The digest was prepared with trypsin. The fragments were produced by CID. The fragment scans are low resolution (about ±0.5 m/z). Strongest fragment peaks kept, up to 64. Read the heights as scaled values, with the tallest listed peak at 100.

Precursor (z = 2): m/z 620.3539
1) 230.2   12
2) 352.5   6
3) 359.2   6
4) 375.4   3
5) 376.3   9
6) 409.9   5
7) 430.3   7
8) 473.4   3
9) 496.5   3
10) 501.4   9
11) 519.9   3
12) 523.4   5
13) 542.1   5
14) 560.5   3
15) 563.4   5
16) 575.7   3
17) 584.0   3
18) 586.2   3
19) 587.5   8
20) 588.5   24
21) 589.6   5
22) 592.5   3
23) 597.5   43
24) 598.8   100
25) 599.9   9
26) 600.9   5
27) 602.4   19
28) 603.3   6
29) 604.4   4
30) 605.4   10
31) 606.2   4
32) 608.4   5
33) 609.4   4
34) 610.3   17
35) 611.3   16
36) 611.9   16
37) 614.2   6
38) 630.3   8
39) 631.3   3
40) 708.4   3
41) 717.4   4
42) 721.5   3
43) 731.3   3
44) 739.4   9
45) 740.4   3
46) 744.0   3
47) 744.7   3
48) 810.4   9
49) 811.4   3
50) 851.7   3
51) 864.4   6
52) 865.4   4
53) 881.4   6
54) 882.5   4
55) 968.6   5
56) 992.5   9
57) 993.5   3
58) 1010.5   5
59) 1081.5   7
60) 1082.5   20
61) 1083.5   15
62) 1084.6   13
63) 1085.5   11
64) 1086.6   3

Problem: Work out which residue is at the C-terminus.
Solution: Lysine, written K.

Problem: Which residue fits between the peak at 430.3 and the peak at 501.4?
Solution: Gap 71.1: alanine (A), residue mass 71.0.

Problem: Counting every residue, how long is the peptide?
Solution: A total of 7 residues.

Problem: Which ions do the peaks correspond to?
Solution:
y1 +K[+229.1629] 376.3
y2 +F 523.4
y3 +S 610.3
y4 +E 739.4
y5 +A 810.4
y6 +A 881.4
b2 +[+229.1629]-T[+27.9949]A 430.3
b3 +A 501.4
b4 +E 630.3
b5 +S 717.4
y4-H2O 721.5
a3 473.4
a4 602.4
b4 13C 631.3
y4 13C 740.4
y5 13C 811.4

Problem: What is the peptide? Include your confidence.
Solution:
  [+229.1629]-T[+27.9949]AAESFK[+229.1629] - 0.90

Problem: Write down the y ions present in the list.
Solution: y1, y2, y3, y4, y5 and y6.

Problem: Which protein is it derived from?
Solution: Protein disulfide-isomerase (P4HB, P07237), residues 277 to 283.

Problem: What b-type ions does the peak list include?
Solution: b2, b3, b4 and b5.

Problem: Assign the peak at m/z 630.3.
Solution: The ion at m/z 630.3 is b4, corresponding to the first 4 residues (TAAE), charge 1+.